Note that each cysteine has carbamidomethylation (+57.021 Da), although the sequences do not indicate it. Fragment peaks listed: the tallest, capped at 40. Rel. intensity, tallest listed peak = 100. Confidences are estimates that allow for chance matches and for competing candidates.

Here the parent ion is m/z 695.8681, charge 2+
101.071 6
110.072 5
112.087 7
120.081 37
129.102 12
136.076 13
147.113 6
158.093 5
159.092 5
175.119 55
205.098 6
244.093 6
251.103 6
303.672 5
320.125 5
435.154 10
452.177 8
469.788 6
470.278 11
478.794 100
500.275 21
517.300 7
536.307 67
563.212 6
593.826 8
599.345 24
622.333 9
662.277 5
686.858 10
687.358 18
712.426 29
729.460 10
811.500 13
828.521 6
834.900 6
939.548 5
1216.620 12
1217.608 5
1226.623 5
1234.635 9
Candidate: FGDDQVLVWRR
Chance of being right: 0.99
Not ruled out: nothing close
Elemental formula: C63H95N19O17; Calculated monoisotopic mass: 1389.7153 Da; Precursor mass error: +4.5 ppm; Backbone bonds with an ion: 8 of 10; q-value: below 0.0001; Source protein: 2,3-bisphosphoglycerate-dependent phosphoglycerate mutase (gpmA, A0A0J5WZM1); Residues: 105-115; Neutral mass: 1389.722 Da; Residues the ladder does not order: L7-V8, W9-R10
Annotation: y7^2 = 478.79, y8^2 = 536.31, y1 = 175.12, immonium F = 120.08, y5-NH3 = 712.43, y4-NH3 = 599.35, y3-NH3 = 500.28, parent-NH3^2 = 687.36, y6-NH3 = 811.50, b10 = 1216.62, y7-NH3^2 = 470.28, b4 = 435.15, parent-H2O^2 = 686.86, y5 = 729.46, y10^2 = 622.33, y9^2 = 593.83, y3 = 517.30, immonium R-NH3 = 112.09, internal-DQ = 244.09, b2 = 205.10, b5 = 563.21, immonium Q = 101.07, y6 = 828.52, b3 = 320.13, y10-NH3 = 1226.62, b6 = 662.28, y7-NH3 = 939.55, y1-NH3 = 158.09, immonium W = 159.09

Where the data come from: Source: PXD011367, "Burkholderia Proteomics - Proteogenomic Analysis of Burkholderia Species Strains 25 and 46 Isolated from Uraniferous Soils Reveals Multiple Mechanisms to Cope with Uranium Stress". The analysed material came from Burkholderia sp. H5.7(2011). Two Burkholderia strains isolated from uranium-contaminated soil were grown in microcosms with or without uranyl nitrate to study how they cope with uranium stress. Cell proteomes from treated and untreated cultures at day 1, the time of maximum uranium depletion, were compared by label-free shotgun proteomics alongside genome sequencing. Experimental condition: strain: SRS-46; genome: SAMN08567954; material: cells; treatment: untreated (no uranium); dose: 0 µM uranium; time: 1 day; medium: 4 M medium with 0.04% yeast extract. Proteins were cut into peptides with trypsin. MS instrument: Q Exactive.